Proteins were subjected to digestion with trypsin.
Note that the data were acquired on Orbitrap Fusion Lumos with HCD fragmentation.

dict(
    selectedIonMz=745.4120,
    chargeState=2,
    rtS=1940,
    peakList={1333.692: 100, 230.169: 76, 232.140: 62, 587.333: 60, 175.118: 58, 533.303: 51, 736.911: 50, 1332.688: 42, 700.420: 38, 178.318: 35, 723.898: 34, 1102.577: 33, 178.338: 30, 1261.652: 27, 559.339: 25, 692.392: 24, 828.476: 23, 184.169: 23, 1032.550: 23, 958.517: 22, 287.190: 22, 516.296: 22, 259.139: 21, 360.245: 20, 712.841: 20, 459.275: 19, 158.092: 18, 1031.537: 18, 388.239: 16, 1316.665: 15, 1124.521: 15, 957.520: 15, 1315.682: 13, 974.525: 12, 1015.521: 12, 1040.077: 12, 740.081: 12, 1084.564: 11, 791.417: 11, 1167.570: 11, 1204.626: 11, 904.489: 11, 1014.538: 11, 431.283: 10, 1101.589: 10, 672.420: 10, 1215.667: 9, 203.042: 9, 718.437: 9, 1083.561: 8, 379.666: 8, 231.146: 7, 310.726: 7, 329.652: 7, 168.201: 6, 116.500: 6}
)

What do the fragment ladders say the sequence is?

Precursor at m/z 745.4120 and 2+, hence neutral mass 1488.809 Da.

y series read C-terminus first; origin at water plus a proton (19.018):
y1 175.118: +156.100 = R
y ion 533.303: +358.185 = a gap, not read here
y ion 974.525: +441.222 = a gap, not read here
y ion 1031.537: +57.012 = G
y ion 1102.577: +71.040 = A
Step from the final y ion to the whole peptide (MH+): 387.24 = a mass that would fit A + S, or G + T, after taking off the terminal +229.16

The b ions, taken from the N-terminus, build up from a proton (1.007):
b1 287.190: +286.183 = G with the terminal +229.16
b2 388.239: +101.049 = T
b3 459.275: +71.036 = A
b4 516.296: +57.021 = G
b5 587.333: +71.037 = A
b6 700.420: +113.087 = L/I
b7 828.476: +128.056 = Q
b8 957.520: +129.044 = E
b9 1014.538: +57.018 = G

From b 1014.538, y 175.118 and the neutral mass: 301.17 = a gap, not read here

From these steps alone: [+229.1629]-GTAGALQEG{301.17}R. Mass does not tell L from I, so L stands for either.

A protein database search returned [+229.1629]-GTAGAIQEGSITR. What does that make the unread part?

301.17: SIT, 301.164 by calculation
Whole peptide: calculated 1488.810 Da, measured 1488.809.

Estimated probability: 0.99
Fragment annotation: {"y1": 175.118, "y5": 533.303, "y9": 974.525, "y10": 1031.537, "y11": 1102.577, "b1": 287.190, "b2": 388.239, "b3": 459.275, "b4": 516.296, "b5": 587.333, "b6": 700.420, "b7": 828.476, "b8": 957.520, "b9": 1014.538, "y1-NH3": 158.092, "y2-NH3": 259.139, "b10-H2O": 1083.561, "a2": 360.245, "a3": 431.283, "a5": 559.339, "a6": 672.420, "intact tag": 230.169}